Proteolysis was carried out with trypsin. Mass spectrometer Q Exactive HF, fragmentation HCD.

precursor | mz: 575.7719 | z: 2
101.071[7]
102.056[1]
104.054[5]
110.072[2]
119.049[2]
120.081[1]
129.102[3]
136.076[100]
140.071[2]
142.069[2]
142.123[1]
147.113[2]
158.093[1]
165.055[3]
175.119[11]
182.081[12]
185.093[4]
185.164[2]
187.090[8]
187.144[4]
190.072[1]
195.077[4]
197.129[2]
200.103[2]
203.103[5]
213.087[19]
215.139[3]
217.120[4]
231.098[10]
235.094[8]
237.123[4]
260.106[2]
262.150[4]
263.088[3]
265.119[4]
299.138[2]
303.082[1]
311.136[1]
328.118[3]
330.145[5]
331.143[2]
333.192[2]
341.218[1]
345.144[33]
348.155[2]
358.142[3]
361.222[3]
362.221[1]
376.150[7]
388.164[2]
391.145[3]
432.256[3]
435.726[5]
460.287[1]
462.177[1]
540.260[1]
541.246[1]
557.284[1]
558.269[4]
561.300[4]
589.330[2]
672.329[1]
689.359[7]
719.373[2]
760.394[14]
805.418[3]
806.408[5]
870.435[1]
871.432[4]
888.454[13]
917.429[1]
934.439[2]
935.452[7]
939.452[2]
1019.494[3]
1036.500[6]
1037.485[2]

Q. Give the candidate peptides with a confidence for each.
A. MMQAQEAVSR
Conf.: very high, 99%
Other candidates: none close

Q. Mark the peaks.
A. 175.12 y1, 262.15 y2, 361.22 y3, 432.26 y4, 561.30 y5, 689.36 y6, 760.39 y7, 888.45 y8, 1019.49 y9, 263.09 b2, 391.15 b3, 158.09 y1-NH3, 672.33 y6-NH3, 870.44 y8-H2O, 871.43 y8-NH3, 435.73 y8-H2O^2, 235.09 a2, 331.14 internal MQA, 101.07 imm. Q, 102.06 imm. E, 104.05 imm. M

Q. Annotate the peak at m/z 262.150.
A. The annotation at m/z 262.150 is y2, which stands for the last 2 residues (SR), charge 1+.

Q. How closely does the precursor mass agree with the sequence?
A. Calculation gives m/z 575.7708, hence an error of +1.9 ppm.

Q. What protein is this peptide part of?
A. Amyloid-beta A4 precursor protein-binding family A member 1 (APBA1, Q02410), residues 483 to 492; it is shared, with other genes numbering 1.

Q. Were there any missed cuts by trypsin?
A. It has none.